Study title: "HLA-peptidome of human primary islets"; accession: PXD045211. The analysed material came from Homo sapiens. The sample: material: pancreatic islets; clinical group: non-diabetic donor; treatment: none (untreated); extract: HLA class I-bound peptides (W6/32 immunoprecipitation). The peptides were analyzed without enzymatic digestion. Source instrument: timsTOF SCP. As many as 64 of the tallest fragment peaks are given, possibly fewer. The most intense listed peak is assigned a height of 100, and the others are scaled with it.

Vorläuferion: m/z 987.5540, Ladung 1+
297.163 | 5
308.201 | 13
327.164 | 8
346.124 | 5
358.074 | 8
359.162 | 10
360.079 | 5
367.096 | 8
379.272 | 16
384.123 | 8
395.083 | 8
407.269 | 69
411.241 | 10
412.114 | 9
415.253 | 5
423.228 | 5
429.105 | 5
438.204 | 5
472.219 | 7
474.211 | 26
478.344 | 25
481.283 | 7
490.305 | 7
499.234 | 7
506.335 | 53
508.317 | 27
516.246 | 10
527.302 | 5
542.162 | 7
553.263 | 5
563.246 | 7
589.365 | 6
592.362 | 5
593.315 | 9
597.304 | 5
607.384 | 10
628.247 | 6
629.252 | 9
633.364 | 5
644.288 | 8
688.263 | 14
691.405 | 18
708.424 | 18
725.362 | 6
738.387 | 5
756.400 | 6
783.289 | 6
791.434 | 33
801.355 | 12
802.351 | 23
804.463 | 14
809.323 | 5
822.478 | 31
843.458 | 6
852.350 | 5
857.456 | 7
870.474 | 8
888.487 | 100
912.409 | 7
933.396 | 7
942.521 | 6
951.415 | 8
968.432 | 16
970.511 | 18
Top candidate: VPPLVTTNF [firm]
Modified residues: none
Formula: C47H74N10O13
Precursor error: +3.1 ppm
Intensity explained: 51%
Backbone bonds with an ion: 7 of 8
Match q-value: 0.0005
Source protein: Protein transport protein Sec24C (SEC24C, P53992)
Location: 353-361
Organism: Homo sapiens
Neutral mass: 986.547 Da
Order taken from the database: P3-L4
Ions assigned: 308.201 int(PPL), 379.272 a4, 407.269 b4, 415.253 int(LVTT), 478.344 a5, 506.335 b5, 508.317 int(PPLVT), 589.365 b6-H2O, 607.384 b6, 708.424 b7, 791.434 y7, 804.463 b8-H2O, 822.478 b8, 870.474 y8-H2O, 888.487 y8